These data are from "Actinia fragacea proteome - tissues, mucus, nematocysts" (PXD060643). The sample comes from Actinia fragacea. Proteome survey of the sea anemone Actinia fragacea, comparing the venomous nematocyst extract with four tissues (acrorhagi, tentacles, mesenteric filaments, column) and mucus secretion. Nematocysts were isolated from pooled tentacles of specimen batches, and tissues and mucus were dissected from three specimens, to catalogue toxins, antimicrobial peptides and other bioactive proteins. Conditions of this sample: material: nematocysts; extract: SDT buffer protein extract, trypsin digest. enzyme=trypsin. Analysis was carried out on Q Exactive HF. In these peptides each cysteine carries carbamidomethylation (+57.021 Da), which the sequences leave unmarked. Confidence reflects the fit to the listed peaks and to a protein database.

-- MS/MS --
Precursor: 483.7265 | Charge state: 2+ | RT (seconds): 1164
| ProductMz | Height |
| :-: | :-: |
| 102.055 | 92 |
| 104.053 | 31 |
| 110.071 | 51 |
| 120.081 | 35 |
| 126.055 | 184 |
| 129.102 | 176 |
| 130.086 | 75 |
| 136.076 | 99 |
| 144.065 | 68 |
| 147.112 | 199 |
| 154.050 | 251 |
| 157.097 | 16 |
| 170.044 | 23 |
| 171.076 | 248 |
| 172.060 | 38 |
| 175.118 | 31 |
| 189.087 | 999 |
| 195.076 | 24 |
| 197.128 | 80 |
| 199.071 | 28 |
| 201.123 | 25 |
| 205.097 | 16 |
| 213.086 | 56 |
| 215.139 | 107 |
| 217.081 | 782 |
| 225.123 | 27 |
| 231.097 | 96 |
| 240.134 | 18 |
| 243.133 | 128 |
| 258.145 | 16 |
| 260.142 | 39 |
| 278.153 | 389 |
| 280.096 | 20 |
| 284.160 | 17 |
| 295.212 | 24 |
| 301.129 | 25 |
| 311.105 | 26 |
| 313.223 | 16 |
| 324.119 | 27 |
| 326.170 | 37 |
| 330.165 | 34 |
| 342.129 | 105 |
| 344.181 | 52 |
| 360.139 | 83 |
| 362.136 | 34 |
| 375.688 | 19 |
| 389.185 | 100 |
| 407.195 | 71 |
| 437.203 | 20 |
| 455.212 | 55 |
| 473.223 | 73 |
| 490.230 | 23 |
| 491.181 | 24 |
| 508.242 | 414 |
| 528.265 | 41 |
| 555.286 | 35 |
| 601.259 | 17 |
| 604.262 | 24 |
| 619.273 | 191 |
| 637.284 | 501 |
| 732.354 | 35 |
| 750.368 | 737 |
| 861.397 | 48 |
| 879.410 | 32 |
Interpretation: SEIETEMK
Confidence: high
Formula: C39H67N9O17S; Monoisotopic mass: 965.4376 Da; Precursor error: +0.9 ppm; Bonds covered: 7 of 7; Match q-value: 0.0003; Stretches of unproven order: none
Matched peaks: 102.06 (immonium E); 104.05 (immonium M); 129.10 (y_1-H2O); 130.09 (y_1-NH3); 147.11 (y_1); 189.09 (a_2); 199.07 (b_2-H2O); 213.09 (internal ET-H2O); 215.14 (internal EI-CO); 217.08 (b_2); 225.12 (internal EI-H2O); 231.10 (internal ET); 243.13 (internal EI); 260.14 (y_2-H2O); 278.15 (y_2); 326.17 (internal IET-H2O); 330.17 (b_3); 342.13 (internal ETE-H2O); 344.18 (internal IET); 360.14 (internal ETE); 362.14 (internal TEM); 375.69 (y_6 2+); 389.19 (y_3-H2O); 407.20 (y_3); 473.22 (internal EIET); 490.23 (y_4-H2O); 491.18 (internal ETEM); 508.24 (y_4); 619.27 (y_5-H2O); 637.28 (y_5); 732.35 (y_6-H2O); 750.37 (y_6); 861.40 (y_7-H2O); 879.41 (y_7)